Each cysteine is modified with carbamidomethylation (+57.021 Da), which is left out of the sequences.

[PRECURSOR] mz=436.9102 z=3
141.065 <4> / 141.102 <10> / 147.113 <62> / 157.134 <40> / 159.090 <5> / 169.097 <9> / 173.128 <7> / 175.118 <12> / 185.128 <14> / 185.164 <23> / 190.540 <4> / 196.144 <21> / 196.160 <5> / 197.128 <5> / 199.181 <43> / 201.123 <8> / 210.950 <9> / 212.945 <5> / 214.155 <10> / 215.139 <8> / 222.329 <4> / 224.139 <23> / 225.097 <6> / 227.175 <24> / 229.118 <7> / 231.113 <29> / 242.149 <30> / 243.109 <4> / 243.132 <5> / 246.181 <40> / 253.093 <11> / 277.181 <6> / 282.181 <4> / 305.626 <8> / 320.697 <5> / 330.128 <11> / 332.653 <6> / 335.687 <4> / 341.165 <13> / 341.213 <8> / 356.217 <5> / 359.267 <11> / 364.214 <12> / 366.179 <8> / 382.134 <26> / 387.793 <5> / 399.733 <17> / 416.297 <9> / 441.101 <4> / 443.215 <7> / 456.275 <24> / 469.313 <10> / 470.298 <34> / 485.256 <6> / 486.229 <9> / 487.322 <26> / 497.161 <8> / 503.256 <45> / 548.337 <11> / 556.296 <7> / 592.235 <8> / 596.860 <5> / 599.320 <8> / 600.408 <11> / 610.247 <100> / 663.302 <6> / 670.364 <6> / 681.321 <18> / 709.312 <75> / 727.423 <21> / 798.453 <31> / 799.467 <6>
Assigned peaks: 147.113 (y1), 246.181 (y2), 359.267 (y3), 487.322 (y4), 600.408 (y5), 229.118 (b2), 366.179 (b3), 610.247 (b5), 305.626 (b5(2+)), 709.312 (b6), 469.313 (y4-H2O), 470.298 (y4-NH3), 592.235 (b5-H2O), 201.123 (a2), 681.321 (a6), 382.134 (internal DHE), 497.161 (internal DHED)
Matches:
#1 LDHEDVIQIVK, very high
Modified residues: none; Formula: C58H97N15O19; Theoretical neutral mass: 1307.7085 Da; Error: +0.2 ppm; Organism: Caenorhabditis elegans; Precursor neutral mass: 1307.709 Da

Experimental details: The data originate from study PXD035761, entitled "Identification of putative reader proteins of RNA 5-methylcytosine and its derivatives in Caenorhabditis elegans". Sample: Caenorhabditis elegans. The proteins were cleaved with trypsin. Note that the instrument was Q Exactive. Multiply charged fragments may be listed at their singly charged m/z, since the data were charge-deconvoluted.